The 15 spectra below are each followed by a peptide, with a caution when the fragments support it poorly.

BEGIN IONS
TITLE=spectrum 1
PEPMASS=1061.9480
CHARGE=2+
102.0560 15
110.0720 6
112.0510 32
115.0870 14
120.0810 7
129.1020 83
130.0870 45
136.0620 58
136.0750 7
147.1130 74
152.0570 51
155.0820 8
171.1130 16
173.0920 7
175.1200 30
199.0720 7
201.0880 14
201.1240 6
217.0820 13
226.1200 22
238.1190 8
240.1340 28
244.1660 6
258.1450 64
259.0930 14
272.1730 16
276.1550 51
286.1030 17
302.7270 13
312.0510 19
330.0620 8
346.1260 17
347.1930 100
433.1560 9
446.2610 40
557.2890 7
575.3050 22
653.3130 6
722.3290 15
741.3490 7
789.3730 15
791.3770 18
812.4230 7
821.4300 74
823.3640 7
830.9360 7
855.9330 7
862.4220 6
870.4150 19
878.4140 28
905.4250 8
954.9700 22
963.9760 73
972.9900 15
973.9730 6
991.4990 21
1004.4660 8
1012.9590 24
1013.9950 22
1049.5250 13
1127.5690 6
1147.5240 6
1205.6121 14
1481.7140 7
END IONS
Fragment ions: 102.0560 (imm(E)) | 129.1020 (y1-H2O) | 130.0870 (y1-NH3) | 147.1130 (y1) | 171.1130 (internal VA) | 173.0920 (internal AE-CO) | 199.0720 (b2-H2O) | 201.0880 (internal AE) | 201.1240 (internal LS) | 217.0820 (b2) | 258.1450 (y2-H2O) | 259.0930 (internal EE) | 276.1550 (y2) | 286.1030 (b3-H3PO4) | 346.1260 (internal SEE) | 347.1930 (y3) | 433.1560 (internal SSEE) | 446.2610 (y4) | 557.2890 (y5-H2O) | 575.3050 (y5) | 791.3770 (y7) | 821.4300 (y15-H3PO4++) | 870.4150 (y15++) | 878.4140 (y8) | 991.4990 (y9) | 1012.9590 (parent-H3PO4++) | 1147.5240 (b10-H3PO4)
Possible identities: {"TDS[+79.9663]PRNS[+79.9663]TILSSEEVAEK": 0.80, "TDS[+79.9663]PRNST[+79.9663]ILSSEEVAEK": 0.20}
Localization is not certain.
Protein match: Serine/threonine-protein phosphatase (pzl-1, V5IQF0); Neutral mass: 2121.881 Da

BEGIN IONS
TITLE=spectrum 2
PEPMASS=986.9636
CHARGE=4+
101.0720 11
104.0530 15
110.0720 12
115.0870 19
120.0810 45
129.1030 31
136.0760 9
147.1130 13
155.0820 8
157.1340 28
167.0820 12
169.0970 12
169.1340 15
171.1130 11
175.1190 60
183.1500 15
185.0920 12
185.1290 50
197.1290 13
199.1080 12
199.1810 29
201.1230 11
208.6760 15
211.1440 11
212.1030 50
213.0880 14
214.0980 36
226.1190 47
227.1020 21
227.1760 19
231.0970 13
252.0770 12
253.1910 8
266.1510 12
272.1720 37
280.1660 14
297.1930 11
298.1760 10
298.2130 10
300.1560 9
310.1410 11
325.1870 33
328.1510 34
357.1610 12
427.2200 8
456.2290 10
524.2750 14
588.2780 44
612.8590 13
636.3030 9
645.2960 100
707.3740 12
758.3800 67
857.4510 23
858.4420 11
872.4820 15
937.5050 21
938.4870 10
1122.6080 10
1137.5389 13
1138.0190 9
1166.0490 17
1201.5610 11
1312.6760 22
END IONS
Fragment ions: 101.0720 (imm(Q)) | 104.0530 (imm(M)) | 120.0810 (imm(F)) | 157.1340 (a2) | 175.1190 (y1) | 185.1290 (b2) | 280.1660 (internal PVT-H2O) | 298.1760 (internal PVT) | 298.2130 (b3) | 325.1870 (internal PNI) | 357.1610 (internal PQM) | 427.2200 (internal PVTE) | 456.2290 (internal MPNI) | 588.2780 (y5) | 645.2960 (y6) | 758.3800 (y7) | 857.4510 (y8) | 1312.6760 (y12)
Possible identities: {"AIIPET[+79.9663]PVTEFEDTPVSPDASPQMPNIMVLGPSNDR": 0.25, "AIIPETPVTEFEDTPVS[+79.9663]PDASPQMPNIMVLGPSNDR": 0.15, "AIIPETPVTEFEDTPVSPDAS[+79.9663]PQMPNIMVLGPSNDR": 0.10, "AIIPETPVTEFEDT[+79.9663]PVSPDASPQMPNIMVLGPSNDR": 0.05}
Localization is not certain.
Neutral mass: 3943.825 Da

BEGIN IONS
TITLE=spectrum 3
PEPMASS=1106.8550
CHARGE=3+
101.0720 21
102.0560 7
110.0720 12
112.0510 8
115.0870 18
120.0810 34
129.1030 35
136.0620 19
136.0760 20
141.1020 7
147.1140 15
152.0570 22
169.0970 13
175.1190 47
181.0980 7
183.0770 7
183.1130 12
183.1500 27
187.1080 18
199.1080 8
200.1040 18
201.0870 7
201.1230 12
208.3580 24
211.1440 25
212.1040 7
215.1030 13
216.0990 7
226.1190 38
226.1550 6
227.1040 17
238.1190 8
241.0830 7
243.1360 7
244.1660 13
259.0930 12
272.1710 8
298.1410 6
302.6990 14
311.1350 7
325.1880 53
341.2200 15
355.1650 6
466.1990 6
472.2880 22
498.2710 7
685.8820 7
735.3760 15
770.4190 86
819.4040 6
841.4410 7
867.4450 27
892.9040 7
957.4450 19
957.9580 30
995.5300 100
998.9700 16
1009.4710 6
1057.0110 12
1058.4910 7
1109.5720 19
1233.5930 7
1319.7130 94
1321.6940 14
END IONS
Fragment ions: 101.0720 (imm(Q)) | 102.0560 (imm(E)) | 120.0810 (imm(F)) | 175.1190 (y1) | 325.1880 (internal QVP) | 472.2880 (y4) | 498.2710 (y9++) | 770.4190 (y7) | 995.5300 (y9) | 1109.5720 (y10) | 1319.7130 (y12)
Possible identities: {"[+42.0106]-S[+79.9663]SSPTFKDKDEDLEAQVPLNPQPSNPTVR": 0.25, "[+42.0106]-SSS[+79.9663]PTFKDKDEDLEAQVPLNPQPSNPTVR": 0.20, "[+42.0106]-SS[+79.9663]SPTFKDKDEDLEAQVPLNPQPSNPTVR": 0.05, "[+42.0106]-SSSPT[+79.9663]FKDKDEDLEAQVPLNPQPSNPTVR": 0.05}
Localization is not certain.
Neutral mass: 3317.543 Da

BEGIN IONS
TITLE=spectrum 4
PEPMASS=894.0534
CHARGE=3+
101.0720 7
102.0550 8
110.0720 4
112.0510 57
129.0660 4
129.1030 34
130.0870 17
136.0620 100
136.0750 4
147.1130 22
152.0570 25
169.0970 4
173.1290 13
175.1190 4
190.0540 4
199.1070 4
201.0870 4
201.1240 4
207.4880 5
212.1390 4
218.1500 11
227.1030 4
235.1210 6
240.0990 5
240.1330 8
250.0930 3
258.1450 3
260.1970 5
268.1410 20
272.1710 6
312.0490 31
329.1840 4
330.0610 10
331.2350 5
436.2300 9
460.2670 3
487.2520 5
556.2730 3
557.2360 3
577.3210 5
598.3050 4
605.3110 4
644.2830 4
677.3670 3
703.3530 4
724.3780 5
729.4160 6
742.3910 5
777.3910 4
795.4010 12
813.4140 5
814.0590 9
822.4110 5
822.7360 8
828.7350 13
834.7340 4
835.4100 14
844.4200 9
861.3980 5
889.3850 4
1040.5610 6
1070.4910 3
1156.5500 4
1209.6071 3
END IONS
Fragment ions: 101.0720 (imm(Q)) | 102.0550 (imm(E)) | 129.1030 (y1-H2O) | 130.0870 (y1-NH3) | 147.1130 (y1) | 201.1240 (y2-NH3) | 218.1500 (y2) | 268.1410 (b2) | 329.1840 (y3-NH3) | 436.2300 (b4) | 577.3210 (y11++) | 677.3670 (y13++) | 703.3530 (b7-H3PO4) | 742.3910 (y7) | 861.3980 (parent-H3PO4+++) | 1040.5610 (y10)
Possible identities: {"[-17.0265]-QRPAPTS[+79.9663]DDS[+79.9663]EAEIAARPNANQAK": 0.60, "[-17.0265]-QRPAPT[+79.9663]SDDS[+79.9663]EAEIAARPNANQAK": 0.25, "[-17.0265]-QRPAPT[+79.9663]S[+79.9663]DDSEAEIAARPNANQAK": 0.05}
Localization is not certain.
Protein match: Rad50/SbcC-type AAA domain-containing protein (NCU02402, Q7S4N3); Neutral mass: 2679.138 Da

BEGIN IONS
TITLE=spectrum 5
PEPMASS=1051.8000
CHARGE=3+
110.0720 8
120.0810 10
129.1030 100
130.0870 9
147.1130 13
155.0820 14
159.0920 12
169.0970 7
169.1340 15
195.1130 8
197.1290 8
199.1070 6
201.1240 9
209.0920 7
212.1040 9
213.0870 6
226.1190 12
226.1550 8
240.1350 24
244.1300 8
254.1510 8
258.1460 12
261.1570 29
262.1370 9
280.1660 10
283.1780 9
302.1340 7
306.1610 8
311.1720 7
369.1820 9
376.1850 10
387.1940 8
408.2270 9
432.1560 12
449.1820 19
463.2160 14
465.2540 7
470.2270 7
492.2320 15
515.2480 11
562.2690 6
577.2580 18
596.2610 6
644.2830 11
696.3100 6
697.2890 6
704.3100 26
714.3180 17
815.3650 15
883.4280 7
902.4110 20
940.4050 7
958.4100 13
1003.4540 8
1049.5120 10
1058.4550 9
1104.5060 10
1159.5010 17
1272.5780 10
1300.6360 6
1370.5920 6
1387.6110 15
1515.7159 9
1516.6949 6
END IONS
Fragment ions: 110.0720 (imm(H)) | 129.1030 (y1-H2O) | 130.0870 (y1-NH3) | 147.1130 (y1) | 169.0970 (internal PA) | 240.1350 (b2-H2O) | 244.1300 (y2-NH3) | 258.1460 (b2) | 261.1570 (y2) | 302.1340 (internal ATE) | 369.1820 (b3-H2O) | 376.1850 (y3) | 387.1940 (b3) | 463.2160 (y4) | 470.2270 (internal PATEA) | 515.2480 (b5) | 577.2580 (y5) | 644.2830 (b6) | 696.3100 (y6-H2O) | 697.2890 (y6-NH3) | 714.3180 (y6) | 815.3650 (y7) | 958.4100 (b10-H3PO4) | 1049.5120 (y19++) | 1058.4550 (y9) | 1159.5010 (y10) | 1272.5780 (y11) | 1370.5920 (y12-NH3) | 1387.6110 (y12) | 1515.7159 (y13)
Possible identities: {"KEEGAEGSTS[+79.9663]PATEALKDITNETHNSDNK": 0.70, "KEEGAEGS[+79.9663]TSPATEALKDITNETHNSDNK": 0.20, "KEEGAEGST[+79.9663]SPATEALKDITNETHNSDNK": 0.10}
Localization is not certain.
Protein match: Grp1p (NCU07735, Q7S8Q6); Neutral mass: 3152.378 Da

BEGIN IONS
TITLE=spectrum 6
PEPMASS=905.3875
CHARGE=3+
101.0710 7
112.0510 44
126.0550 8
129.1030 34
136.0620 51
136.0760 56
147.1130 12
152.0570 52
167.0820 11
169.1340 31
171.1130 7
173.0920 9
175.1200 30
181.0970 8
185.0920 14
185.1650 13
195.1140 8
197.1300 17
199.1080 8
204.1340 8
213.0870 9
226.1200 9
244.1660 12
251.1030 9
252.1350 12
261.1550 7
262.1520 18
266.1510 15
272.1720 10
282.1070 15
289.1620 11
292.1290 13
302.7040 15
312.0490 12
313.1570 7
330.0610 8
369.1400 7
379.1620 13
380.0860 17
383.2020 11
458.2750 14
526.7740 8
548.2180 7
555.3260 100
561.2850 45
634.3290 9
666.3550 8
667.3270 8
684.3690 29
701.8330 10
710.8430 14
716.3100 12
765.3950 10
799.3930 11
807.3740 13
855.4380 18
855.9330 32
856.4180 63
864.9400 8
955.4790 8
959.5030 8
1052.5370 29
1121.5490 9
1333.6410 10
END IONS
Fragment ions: 136.0760 (imm(Y)) | 173.0920 (b2) | 175.1200 (y1) | 383.2020 (y8++) | 765.3950 (y8) | 959.5030 (y10)
Possible identities: {"TATPNT[+79.9663]PASTSNMAS[+79.9663]YPPPPPNGAGR": 0.15, "SPQFHY[+79.9663]HRNGNDYHMGRNTFR": 0.15, "TAT[+79.9663]PNTPASTSNMAS[+79.9663]YPPPPPNGAGR": 0.10}
Neutral mass: 2713.141 Da

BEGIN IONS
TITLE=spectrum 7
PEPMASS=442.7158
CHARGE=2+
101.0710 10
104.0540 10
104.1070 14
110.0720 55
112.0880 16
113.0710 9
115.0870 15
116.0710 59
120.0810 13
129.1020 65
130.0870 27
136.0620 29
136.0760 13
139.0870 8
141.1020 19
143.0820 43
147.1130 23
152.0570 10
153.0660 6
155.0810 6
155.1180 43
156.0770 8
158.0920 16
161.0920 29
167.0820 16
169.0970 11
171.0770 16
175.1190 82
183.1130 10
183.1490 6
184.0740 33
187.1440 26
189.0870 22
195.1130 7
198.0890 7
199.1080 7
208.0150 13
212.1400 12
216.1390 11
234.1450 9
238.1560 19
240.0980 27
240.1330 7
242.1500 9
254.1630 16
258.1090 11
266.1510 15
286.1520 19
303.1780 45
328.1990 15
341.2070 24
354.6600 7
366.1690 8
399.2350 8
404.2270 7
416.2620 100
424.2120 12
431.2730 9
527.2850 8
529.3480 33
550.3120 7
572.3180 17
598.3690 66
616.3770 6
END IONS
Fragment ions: 101.0710 (imm(Q)) | 112.0880 (imm(R-NH3)) | 158.0920 (y1-NH3) | 161.0920 (a2) | 171.0770 (b2-H2O) | 175.1190 (y1) | 189.0870 (b2) | 258.1090 (b3-H3PO4) | 286.1520 (y2-NH3) | 303.1780 (y2) | 399.2350 (y3-NH3) | 416.2620 (y3) | 529.3480 (y4) | 598.3690 (y5-H3PO4)
Possible identities: {"STS[+79.9663]IIQR": 0.70, "S[+79.9663]TSIIQR": 0.15, "ST[+79.9663]SIIQR": 0.10}
Localization is not certain.
Protein match: ubiquitinyl hydrolase 1 (NCU01180, Q1K856); Neutral mass: 883.417 Da

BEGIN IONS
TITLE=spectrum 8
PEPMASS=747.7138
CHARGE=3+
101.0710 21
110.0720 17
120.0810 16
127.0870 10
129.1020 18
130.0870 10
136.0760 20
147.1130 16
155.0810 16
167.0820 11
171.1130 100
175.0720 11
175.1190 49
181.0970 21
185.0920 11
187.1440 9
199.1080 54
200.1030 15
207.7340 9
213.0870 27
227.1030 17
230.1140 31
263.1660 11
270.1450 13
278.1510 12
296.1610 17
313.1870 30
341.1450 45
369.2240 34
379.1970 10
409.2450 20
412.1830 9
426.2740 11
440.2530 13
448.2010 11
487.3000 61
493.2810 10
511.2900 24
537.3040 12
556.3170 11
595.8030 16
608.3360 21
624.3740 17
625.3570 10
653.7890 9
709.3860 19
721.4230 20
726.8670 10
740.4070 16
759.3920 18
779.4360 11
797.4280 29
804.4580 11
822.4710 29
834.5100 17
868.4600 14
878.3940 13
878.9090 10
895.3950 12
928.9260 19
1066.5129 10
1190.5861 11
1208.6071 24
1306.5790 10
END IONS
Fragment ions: 101.0710 (imm(Q)) | 127.0870 (internal GP-CO) | 155.0810 (internal GP) | 167.0820 (internal PS-H2O) | 171.1130 (a2) | 175.1190 (y1) | 181.0970 (b2-H2O) | 185.0920 (internal PS) | 199.1080 (b2) | 200.1030 (internal QA) | 213.0870 (internal PD) | 278.1510 (b3-H2O) | 296.1610 (b3) | 313.1870 (internal IQA) | 341.1450 (internal PDQ) | 379.1970 (b4-H2O) | 409.2450 (internal PPTI) | 412.1830 (internal PDQA) | 426.2740 (internal IQAI) | 440.2530 (internal PTIQ) | 448.2010 (y8++) | 487.3000 (y4) | 511.2900 (internal PTIQA) | 537.3040 (internal PPTIQ) | 556.3170 (y5-H3PO4) | 608.3360 (internal PPTIQA) | 624.3740 (internal PTIQAI) | 653.7890 (y12++) | 709.3860 (b7) | 740.4070 (y7-H3PO4) | 797.4280 (y8-H3PO4) | 804.4580 (b8-H2O) | 822.4710 (b8) | 868.4600 (y9-H3PO4) | 895.3950 (y8) | 1208.6071 (y12-H3PO4) | 1306.5790 (y12)
Possible identities: {"TPPTIQAILPDQAGPSS[+79.9663]PSKR": 0.95}
Formula: C94H158N27O34P; Precursor error: -0.3 ppm; Protein match: Postreplication repair E3 ubiquitin-protein ligase rad18 (uvs-2, P33288); Neutral mass: 2240.120 Da

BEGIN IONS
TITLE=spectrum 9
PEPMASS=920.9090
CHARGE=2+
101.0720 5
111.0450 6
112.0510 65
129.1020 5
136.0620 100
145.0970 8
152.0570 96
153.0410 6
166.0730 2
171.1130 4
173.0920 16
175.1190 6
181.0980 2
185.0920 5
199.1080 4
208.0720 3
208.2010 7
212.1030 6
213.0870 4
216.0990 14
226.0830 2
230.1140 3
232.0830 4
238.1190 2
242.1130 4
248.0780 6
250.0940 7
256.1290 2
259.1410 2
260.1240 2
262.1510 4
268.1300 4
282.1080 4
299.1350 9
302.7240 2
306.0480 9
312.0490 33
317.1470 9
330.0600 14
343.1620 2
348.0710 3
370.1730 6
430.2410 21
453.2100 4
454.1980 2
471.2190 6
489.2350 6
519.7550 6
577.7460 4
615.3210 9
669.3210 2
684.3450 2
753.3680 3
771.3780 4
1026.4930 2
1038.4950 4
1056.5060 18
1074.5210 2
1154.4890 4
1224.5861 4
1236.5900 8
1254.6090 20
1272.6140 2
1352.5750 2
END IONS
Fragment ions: 101.0720 (imm(Q)) | 145.0970 (a2) | 173.0920 (b2) | 175.1190 (y1) | 238.1190 (internal PAS-H2O) | 242.1130 (b3-H2O) | 256.1290 (internal PAS) | 260.1240 (b3) | 262.1510 (y2) | 299.1350 (internal SQT-H2O) | 317.1470 (internal SQT) | 370.1730 (b4-H2O) | 430.2410 (y4) | 471.2190 (b5-H2O) | 489.2350 (b5) | 577.7460 (y12++) | 615.3210 (y7) | 669.3210 (b7-H2O) | 684.3450 (y8-H3PO4) | 771.3780 (y9-H3PO4) | 1056.5060 (y12-H3PO4) | 1154.4890 (y12) | 1254.6090 (y14-H3PO4) | 1352.5750 (y14)
Possible identities: {"TASQTPTPSTSS[+79.9663]GGAPASR": 0.70, "TASQTPTPSTS[+79.9663]SGGAPASR": 0.25}
Localization is not certain.
Protein match: non-specific serine/threonine protein kinase (stk-10, V5IQP2); Neutral mass: 1839.803 Da

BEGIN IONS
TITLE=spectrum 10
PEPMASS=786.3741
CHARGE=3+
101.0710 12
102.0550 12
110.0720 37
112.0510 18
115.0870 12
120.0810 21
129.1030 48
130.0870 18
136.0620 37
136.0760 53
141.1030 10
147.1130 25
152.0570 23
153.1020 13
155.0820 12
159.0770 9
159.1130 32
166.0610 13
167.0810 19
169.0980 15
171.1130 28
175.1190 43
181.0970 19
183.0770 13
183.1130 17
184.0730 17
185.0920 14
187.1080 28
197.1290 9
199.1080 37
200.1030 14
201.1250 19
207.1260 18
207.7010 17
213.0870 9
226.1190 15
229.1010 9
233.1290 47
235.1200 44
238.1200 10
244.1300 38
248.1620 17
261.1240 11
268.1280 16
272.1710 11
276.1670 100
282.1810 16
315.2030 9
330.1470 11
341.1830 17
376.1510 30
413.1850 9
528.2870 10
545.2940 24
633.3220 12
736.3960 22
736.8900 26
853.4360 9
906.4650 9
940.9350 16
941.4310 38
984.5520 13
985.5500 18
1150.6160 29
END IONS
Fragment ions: 101.0710 (imm(Q)) | 102.0550 (imm(E)) | 110.0720 (imm(H)) | 129.1030 (y1-H2O) | 130.0870 (y1-NH3) | 136.0760 (imm(Y)) | 147.1130 (y1) | 171.1130 (a2) | 181.0970 (b2-H2O) | 199.1080 (b2) | 248.1620 (y2) | 268.1280 (b3-H2O) | 853.4360 (y7) | 906.4650 (y16-NH3++) | 1150.6160 (y10)
Possible identities: {"TPSY[+79.9663]TITEPHPTVVQNTYTK": 0.35, "TPS[+79.9663]YTITEPHPTVVQNTYTK": 0.15, "TPSYTIT[+79.9663]EPHPTVVQNTYTK": 0.10, "TPSYT[+79.9663]ITEPHPTVVQNTYTK": 0.10}
Localization is not certain.
Neutral mass: 2356.100 Da

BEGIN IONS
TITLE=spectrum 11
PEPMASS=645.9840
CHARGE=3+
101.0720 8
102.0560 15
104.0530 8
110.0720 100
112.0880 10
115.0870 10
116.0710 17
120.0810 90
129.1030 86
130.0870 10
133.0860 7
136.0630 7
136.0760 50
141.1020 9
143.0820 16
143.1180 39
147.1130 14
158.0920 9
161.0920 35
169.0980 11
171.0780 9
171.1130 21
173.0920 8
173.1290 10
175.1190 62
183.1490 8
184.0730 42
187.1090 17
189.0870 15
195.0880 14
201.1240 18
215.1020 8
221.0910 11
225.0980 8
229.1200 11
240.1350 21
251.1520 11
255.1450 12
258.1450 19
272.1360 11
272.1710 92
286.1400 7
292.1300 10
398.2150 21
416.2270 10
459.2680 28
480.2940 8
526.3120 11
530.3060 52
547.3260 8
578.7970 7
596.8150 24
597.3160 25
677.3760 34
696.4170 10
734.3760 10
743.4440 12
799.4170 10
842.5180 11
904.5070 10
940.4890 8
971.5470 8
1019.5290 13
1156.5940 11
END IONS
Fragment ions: 102.0560 (imm(E)) | 110.0720 (imm(H)) | 112.0880 (imm(R-NH3)) | 136.0760 (imm(Y)) | 143.1180 (a2) | 158.0920 (y1-NH3) | 171.1130 (b2) | 175.1190 (y1) | 240.1350 (b3-H2O) | 255.1450 (y2-NH3) | 258.1450 (b3) | 272.1710 (y2) | 286.1400 (internal DGL) | 292.1300 (internal GAY) | 398.2150 (y4-H3PO4) | 526.3120 (y5-H3PO4) | 696.4170 (y7-H3PO4) | 734.3760 (y14-H3PO4++) | 799.4170 (b8) | 940.4890 (y9-H3PO4)
Possible identities: {"GLSLHGAYVEDGLKGS[+79.9663]PR": 0.99}
Formula: C81H131N24O29P; Precursor error: +2.6 ppm; Protein match: Uncharacterized protein (NCU04469, Q7RYD8); Neutral mass: 1934.930 Da

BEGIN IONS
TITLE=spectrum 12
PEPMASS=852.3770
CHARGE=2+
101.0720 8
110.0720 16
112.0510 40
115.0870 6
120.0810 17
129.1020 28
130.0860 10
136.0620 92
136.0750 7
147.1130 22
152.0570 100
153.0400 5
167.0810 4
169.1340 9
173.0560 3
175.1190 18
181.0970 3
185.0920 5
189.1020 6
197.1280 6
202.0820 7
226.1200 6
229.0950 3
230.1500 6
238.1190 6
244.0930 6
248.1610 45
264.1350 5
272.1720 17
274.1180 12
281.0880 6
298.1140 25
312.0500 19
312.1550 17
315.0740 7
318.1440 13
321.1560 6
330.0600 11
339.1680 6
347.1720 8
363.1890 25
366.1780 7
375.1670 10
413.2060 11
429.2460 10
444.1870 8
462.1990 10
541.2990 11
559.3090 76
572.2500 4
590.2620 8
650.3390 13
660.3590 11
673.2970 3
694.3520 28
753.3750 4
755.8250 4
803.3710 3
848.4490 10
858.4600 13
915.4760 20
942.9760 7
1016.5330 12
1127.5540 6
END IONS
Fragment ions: 101.0720 (imm(Q)) | 120.0810 (imm(F)) | 129.1020 (y1-H2O) | 130.0860 (y1-NH3) | 147.1130 (y1) | 230.1500 (y2-H2O) | 248.1610 (y2) | 312.1550 (internal PVD) | 315.0740 (b2) | 318.1440 (b3-H3PO4) | 363.1890 (y3) | 375.1670 (b4-H3PO4) | 413.2060 (internal TPVD) | 462.1990 (b5-H3PO4) | 541.2990 (y5-H2O) | 559.3090 (y5) | 590.2620 (b6-H3PO4) | 660.3590 (y6) | 858.4600 (y8) | 915.4760 (y9) | 1016.5330 (y10) | 1127.5540 (y11-NH3)
Possible identities: {"S[+79.9663]FTGSQTGPTTPVDTK": 0.75, "SFT[+79.9663]GSQTGPTTPVDTK": 0.15, "SFTGS[+79.9663]QTGPTTPVDTK": 0.05}
Localization is not certain.
Protein match: Uncharacterized protein (NCU06978, Q7SAH2); Neutral mass: 1702.739 Da

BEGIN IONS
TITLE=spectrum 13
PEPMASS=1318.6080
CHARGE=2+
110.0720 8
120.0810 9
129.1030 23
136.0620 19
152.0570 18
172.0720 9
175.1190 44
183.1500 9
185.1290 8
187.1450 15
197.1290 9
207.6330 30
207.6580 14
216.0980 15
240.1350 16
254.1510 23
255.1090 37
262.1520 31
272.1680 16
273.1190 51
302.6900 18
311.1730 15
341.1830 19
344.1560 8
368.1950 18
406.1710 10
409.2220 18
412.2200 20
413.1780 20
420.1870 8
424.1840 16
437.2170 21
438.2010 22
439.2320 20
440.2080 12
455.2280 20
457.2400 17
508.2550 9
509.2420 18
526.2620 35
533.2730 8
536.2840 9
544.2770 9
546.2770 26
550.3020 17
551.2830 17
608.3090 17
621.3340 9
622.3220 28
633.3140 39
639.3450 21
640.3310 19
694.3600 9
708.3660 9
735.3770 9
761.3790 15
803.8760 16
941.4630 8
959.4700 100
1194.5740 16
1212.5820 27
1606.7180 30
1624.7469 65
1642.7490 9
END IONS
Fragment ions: 110.0720 (imm(H)) | 120.0810 (imm(F)) | 172.0720 (b2) | 175.1190 (y1) | 185.1290 (internal LA) | 197.1290 (internal VP) | 216.0980 (internal NT) | 255.1090 (b3-H2O) | 262.1520 (y2) | 273.1190 (b3) | 368.1950 (b4-H2O) | 409.2220 (y3) | 413.1780 (internal PSNN) | 439.2320 (b5-H2O) | 440.2080 (b5-NH3) | 457.2400 (b5) | 526.2620 (b6-H2O) | 544.2770 (b6) | 546.2770 (y4) | 633.3140 (y5) | 639.3450 (b7-H2O) | 640.3310 (b7-NH3) | 761.3790 (y6) | 941.4630 (y8-H2O) | 959.4700 (y8) | 1212.5820 (y11-H3PO4) | 1624.7469 (y15-H3PO4)
Possible identities: {"GNTLASIASVPSNNPSS[+79.9663]PTQSHFSR": 0.90, "GNTLASIASVPSNNPS[+79.9663]SPTQSHFSR": 0.10}
Localization is not certain.
Formula: C107H171N34O42P; Precursor error: -0.5 ppm; Protein match: RNA binding protein Jsn1 (NCU06199, Q7SBC4); Neutral mass: 2635.201 Da

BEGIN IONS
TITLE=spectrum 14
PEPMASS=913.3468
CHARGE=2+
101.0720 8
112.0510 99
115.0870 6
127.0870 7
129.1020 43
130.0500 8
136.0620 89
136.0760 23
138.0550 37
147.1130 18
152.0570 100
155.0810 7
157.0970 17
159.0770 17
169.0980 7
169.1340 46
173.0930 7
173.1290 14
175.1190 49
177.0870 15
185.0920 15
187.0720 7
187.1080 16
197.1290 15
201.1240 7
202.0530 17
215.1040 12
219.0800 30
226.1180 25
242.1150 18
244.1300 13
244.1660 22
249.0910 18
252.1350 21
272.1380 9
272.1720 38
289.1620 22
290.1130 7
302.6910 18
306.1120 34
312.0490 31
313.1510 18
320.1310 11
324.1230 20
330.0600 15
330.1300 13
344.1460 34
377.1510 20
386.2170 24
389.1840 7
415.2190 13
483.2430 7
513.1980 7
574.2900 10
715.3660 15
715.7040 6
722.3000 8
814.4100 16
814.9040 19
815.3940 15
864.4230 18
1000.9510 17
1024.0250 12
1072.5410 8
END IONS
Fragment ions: 129.1020 (a2) | 136.0760 (imm(Y)) | 157.0970 (b2) | 159.0770 (y2-H2O) | 177.0870 (y2) | 226.1180 (b3-H2O) | 244.1300 (b3) | 306.1120 (y3-H2O) | 324.1230 (y3) | 377.1510 (y4-H2O) | 389.1840 (b4-H2O) | 722.3000 (b7)
Possible identities: {"VGSYAEDGGS[+79.9663]DVDVAM[+15.9949]TG": 0.85}
Formula: C70H109N18O35PS; Precursor error: +1.6 ppm; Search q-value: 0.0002; Protein match: Lysine-specific histone demethylase Aof2 (NCU09120, Q7S2M8); Neutral mass: 1824.679 Da

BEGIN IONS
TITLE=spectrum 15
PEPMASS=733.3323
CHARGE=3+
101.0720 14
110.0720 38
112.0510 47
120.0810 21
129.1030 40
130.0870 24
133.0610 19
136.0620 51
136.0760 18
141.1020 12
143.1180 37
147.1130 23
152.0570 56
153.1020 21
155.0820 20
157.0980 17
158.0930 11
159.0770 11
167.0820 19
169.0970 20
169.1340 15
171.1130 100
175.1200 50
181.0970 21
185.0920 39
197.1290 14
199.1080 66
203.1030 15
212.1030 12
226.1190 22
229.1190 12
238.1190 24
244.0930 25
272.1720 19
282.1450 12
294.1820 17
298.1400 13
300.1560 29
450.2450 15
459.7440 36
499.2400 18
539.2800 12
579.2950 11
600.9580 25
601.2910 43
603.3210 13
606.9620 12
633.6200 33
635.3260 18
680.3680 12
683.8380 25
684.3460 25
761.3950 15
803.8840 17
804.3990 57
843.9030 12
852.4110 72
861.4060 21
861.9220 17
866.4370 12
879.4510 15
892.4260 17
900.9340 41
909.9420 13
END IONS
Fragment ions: 101.0720 (imm(Q)) | 120.0810 (imm(F)) | 158.0930 (y1-NH3) | 171.1130 (a2) | 175.1200 (y1) | 181.0970 (b2-H2O) | 199.1080 (b2) | 282.1450 (b3-H2O) | 300.1560 (b3) | 450.2450 (y3) | 579.2950 (y4) | 633.6200 (y17+++) | 803.8840 (y15-H3PO4++) | 804.3990 (y6) | 852.4110 (b9-H2O) | 900.9340 (y17-H3PO4++)
Possible identities: {"TPTPPSTTSSGGRS[+79.9663]PQEQFR": 0.80, "TPTPPSTTSS[+79.9663]GGRSPQEQFR": 0.10}
Localization is not certain.
Protein match: C6 transcription factor (NCU09804, Q7SDJ7); Neutral mass: 2196.975 Da

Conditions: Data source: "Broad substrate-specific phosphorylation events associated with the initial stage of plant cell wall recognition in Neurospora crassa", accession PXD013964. The origin of the sample is Neurospora crassa. For digestion, trypsin was used. Tandem mass spectra were obtained on Q Exactive.